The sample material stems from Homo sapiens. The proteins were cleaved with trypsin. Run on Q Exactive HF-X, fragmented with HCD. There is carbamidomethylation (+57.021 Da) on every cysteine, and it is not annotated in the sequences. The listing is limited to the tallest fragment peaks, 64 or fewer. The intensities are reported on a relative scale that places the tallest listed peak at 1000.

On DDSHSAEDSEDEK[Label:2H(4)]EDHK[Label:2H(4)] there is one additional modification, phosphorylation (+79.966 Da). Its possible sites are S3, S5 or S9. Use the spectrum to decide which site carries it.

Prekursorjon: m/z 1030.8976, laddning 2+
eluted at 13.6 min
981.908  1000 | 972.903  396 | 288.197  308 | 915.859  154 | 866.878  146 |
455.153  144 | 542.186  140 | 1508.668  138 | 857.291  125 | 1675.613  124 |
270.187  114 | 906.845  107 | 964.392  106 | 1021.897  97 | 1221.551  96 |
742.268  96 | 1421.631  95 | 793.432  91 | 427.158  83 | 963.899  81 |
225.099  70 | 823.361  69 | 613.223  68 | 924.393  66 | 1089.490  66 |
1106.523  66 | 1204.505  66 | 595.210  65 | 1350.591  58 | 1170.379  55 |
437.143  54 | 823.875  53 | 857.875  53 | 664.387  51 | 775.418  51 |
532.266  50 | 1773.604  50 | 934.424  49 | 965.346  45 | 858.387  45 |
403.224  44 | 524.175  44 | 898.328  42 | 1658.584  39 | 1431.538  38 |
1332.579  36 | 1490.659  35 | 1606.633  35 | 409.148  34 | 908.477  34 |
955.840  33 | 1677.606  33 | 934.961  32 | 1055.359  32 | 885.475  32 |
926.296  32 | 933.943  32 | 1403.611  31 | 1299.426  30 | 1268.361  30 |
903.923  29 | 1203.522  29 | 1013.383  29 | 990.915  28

The modified residue is S9: DDSHSAEDS[Phospho]EDEK[Label:2H(4)]EDHK[Label:2H(4)]. For b5 at 542.186, b7 at 742.268 and b8 at 857.291, S9 gives a match and placement on S5 gives none. For b4 at 455.153, b5 at 542.186 and b8 at 857.291, S9 gives a match and placement on S3 gives none.

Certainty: 0.99
Identified fragments:
* 288.197 = y2
* 403.224 = y3
* 532.266 = y4
* 664.387 = y5
* 793.432 = y6
* 1204.505 = y9
* 1606.633 = y13
* 915.859 = y15++
* 455.153 = b4
* 542.186 = b5
* 613.223 = b6
* 742.268 = b7
* 857.291 = b8
* 1268.361 = b11
* 1658.584 = b14
* 1773.604 = b15
* 955.840 = b16++
* 270.187 = y2-H2O
* 775.418 = y6-H2O
* 1106.523 = y9-H3PO4
* 1221.551 = y10-H3PO4
* 1350.591 = y11-H3PO4
* 1421.631 = y12-H3PO4
* 1508.668 = y13-H3PO4
* 823.361 = y14-H3PO4++
* 866.878 = y15-H3PO4++
* 924.393 = y16-H3PO4++
* 964.392 = y16-H2O++
* 437.143 = b4-H2O
* 524.175 = b5-H2O
* 595.210 = b6-H2O
* 1055.359 = b10-H3PO4
* 1170.379 = b11-H3PO4
* 1299.426 = b12-H3PO4
* 1431.538 = b13-H3PO4
* 1675.613 = b15-H3PO4
* 906.845 = b16-H3PO4++
* 427.158 = a4
* 981.908 = prec-H3PO4++
* 1021.897 = prec-H2O++
* 225.099 = internal-SH